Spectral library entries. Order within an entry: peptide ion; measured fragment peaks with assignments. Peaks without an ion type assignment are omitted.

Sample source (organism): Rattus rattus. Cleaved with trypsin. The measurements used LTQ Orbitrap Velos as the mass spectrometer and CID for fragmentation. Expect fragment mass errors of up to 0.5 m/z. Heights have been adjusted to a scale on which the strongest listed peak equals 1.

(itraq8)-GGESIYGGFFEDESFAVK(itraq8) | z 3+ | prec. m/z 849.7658
451.4/1.00 <y1>
452.4/0.19 <y1 13C>
548.3/0.08 <b3>
550.4/0.79 <y2>
551.4/0.18 <y2 13C>
621.5/0.64 <y3>
622.5/0.14 <y3 13C>
635.4/0.06 <b4>
725.2/0.06 <b11++>
730.5/0.12 <b5-H2O>
748.5/0.52 <b5>
749.5/0.16 <b5 13C>
768.6/0.43 <y4>
769.6/0.14 <y4 13C>
782.5/0.12 <b12++>
855.6/0.14 <y5>
856.6/0.06 <y5 13C>
881.7/0.44 <b14-H2O++>
890.7/0.16 <b14++>
911.6/0.43 <b6>
912.6/0.18 <b6 13C>
955.2/0.62 <b15-H2O++>
964.2/0.10 <b15++>
968.6/0.11 <b7>
984.6/0.06 <y6>
990.7/0.10 <b16-H2O++>
999.8/0.85 <b16++>
1025.6/0.15 <b8>
1026.5/0.07 <b8 13C>
1049.2/0.40 <b17++>
1099.6/0.09 <y7>
1172.6/0.41 <b9>
1173.6/0.23 <b9 13C>
1319.6/0.14 <b10>
1320.6/0.09 <b10 13C>
1448.7/0.09 <b11>
1449.7/0.09 <b11 13C>
Match probability: 0.99

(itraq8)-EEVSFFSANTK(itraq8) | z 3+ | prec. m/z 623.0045
403.9/0.19 <y5-H2O++>
434.3/0.09 <b1>
439.9/0.35 <b5-H2O++>
448.7/0.08 <b5++>
451.4/0.90 <y1>
452.4/0.11 <y1 13C>
477.5/0.15 <y6-H2O++>
486.4/0.08 <y6++>
522.4/0.41 <b6++>
534.4/0.14 <y2-H2O>
550.8/0.07 <y7-H2O++>
552.3/0.48 <y2>
553.4/0.08 <y2 13C>
556.9/0.69 <b7-H2O++>
563.3/0.10 <b2>
565.9/0.36 <b7++>
592.5/0.64 <b8-H2O++>
594.4/0.07 <y8-H2O++>
648.5/0.64 <y3-H2O>
658.5/0.06 <b9++>
662.4/0.26 <b3>
666.5/0.61 <y3>
667.5/0.09 <y3 13C>
700.1/0.12 <b10-H2O++>
709.1/1.00 <b10++>
719.5/0.19 <y4-H2O>
720.5/0.25 <y4-NH3>
731.5/0.29 <b4-H2O>
732.5/0.06 <b4-H2O 13C>
737.5/0.14 <y4>
749.6/0.24 <b4>
750.5/0.06 <b4 13C>
806.5/0.23 <y5-H2O>
807.5/0.29 <y5-NH3>
896.6/0.89 <b5>
897.5/0.26 <b5 13C>
954.6/0.05 <y6-NH3>
1043.6/0.29 <b6>
1044.6/0.13 <b6 13C>
1112.6/0.15 <b7-H2O>
1113.6/0.08 <b7-H2O 13C>
1130.6/0.12 <b7>
1201.6/0.14 <b8>
1202.5/0.07 <b8 13C>
1315.7/0.09 <b9>
Match probability: 0.99

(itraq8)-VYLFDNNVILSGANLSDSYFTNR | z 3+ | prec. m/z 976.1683
390.3/0.25 <y3>
404.3/0.25 <b1>
537.3/0.38 <y4>
538.3/0.12 <y4 13C>
567.4/0.17 <b2>
635.6/1.00 <b8++ or y11-H2O++>
680.5/0.23 <b3>
692.2/0.45 <b9++>
700.5/0.24 <y5>
701.5/0.11 <y5 13C>
769.5/0.15 <y6-H2O>
787.5/0.34 <y6>
788.5/0.12 <y6 13C>
811.8/0.12 <b12-H2O++>
820.8/0.11 <b12++ or y15-H2O++>
827.7/0.21 <b4>
856.2/0.11 <b13++>
884.5/0.11 <y7-H2O>
902.5/0.41 <y7>
903.5/0.26 <y7 13C>
942.7/0.12 <b5>
989.5/0.94 <y8>
990.5/0.48 <y8 13C>
1013.0/0.09 <b16++>
1056.7/0.10 <b6>
1071.0/0.11 <b17++>
1102.5/0.29 <y9>
1103.6/0.13 <y9 13C>
1114.0/0.09 <b18++>
1170.7/0.26 <b7>
1171.7/0.17 <b7 13C>
1195.9/0.14 <b19++>
1216.7/0.18 <y10>
1311.0/0.13 <b21-H2O++>
1344.6/0.14 <y12>
1345.6/0.13 <y12 13C>
1382.8/0.64 <b9>
1383.8/0.43 <b9 13C>
1431.7/0.13 <y13>
1432.7/0.10 <y13 13C>
1495.8/0.36 <b10>
1496.8/0.34 <b10 13C>
1544.7/0.09 <y14>
1582.8/0.14 <b11>
1583.9/0.14 <b11 13C>
1710.9/0.11 <b13>
Match probability: 0.99

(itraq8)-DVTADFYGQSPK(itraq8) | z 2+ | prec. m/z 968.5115
420.3/0.64 <b1>
421.3/0.06 <b1 13C>
451.4/0.20 <y1>
519.3/0.24 <b2>
548.4/0.57 <y2>
549.3/0.09 <y2 13C>
602.4/0.12 <b3-H2O>
620.4/0.12 <b3>
635.4/0.13 <y3>
673.5/0.06 <b4-H2O>
691.4/0.18 <b4>
746.5/0.06 <y4-NH3>
806.5/1.00 <b5>
807.5/0.27 <b5 13C>
820.6/0.26 <y5>
821.5/0.07 <y5 13C>
983.6/0.15 <y6>
1088.5/0.06 <a7>
1116.6/0.31 <b7>
1117.6/0.16 <b7 13C>
1130.6/0.56 <y7>
1131.6/0.27 <y7 13C>
1173.6/0.13 <b8>
1174.6/0.06 <b8 13C>
1245.6/0.13 <y8>
1246.7/0.08 <y8 13C>
1301.6/0.33 <b9>
1302.6/0.20 <b9 13C>
1316.6/0.16 <y9>
1370.6/0.33 <b10-H2O>
1388.6/0.29 <b10>
1389.6/0.17 <b10 13C>
1417.7/0.27 <y10>
1418.7/0.13 <y10 13C>
1516.8/0.25 <y11>
1517.8/0.17 <y11 13C>
Match probability: 0.99

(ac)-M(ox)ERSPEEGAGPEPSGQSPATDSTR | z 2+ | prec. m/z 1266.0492
363.2/0.50 <y3>
562.3/0.15 <b4>
650.4/0.18 <y6>
788.5/0.16 <b6>
834.4/0.15 <y8>
917.5/0.20 <b7>
1019.6/0.24 <y10>
1102.6/0.11 <b10>
1162.8/0.13 <y23-H2O++>
1203.7/0.97 <y12>
1204.6/0.75 <y12 13C>
1328.5/0.16 <b12>
1486.7/0.32 <y15>
1487.8/0.26 <y15 13C>
1614.8/1.00 <y17>
1615.7/0.71 <y17 13C>
1970.0/0.40 <y20>
1971.0/0.26 <y20 13C>
Match probability: 0.99

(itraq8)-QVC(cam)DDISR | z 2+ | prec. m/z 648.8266
375.3/1.00 <y3>
376.3/0.29 <y3 13C>
433.3/0.73 <b1>
490.3/0.75 <y4>
504.3/0.48 <a2>
532.3/0.46 <b2>
533.3/0.21 <b2 13C>
605.5/0.23 <y5>
692.5/0.24 <b3>
765.5/0.43 <y6>
807.5/0.53 <b4>
864.5/0.79 <y7>
865.5/0.19 <y7 13C>
922.5/0.82 <b5>
923.5/0.19 <b5 13C>
Match probability: 0.95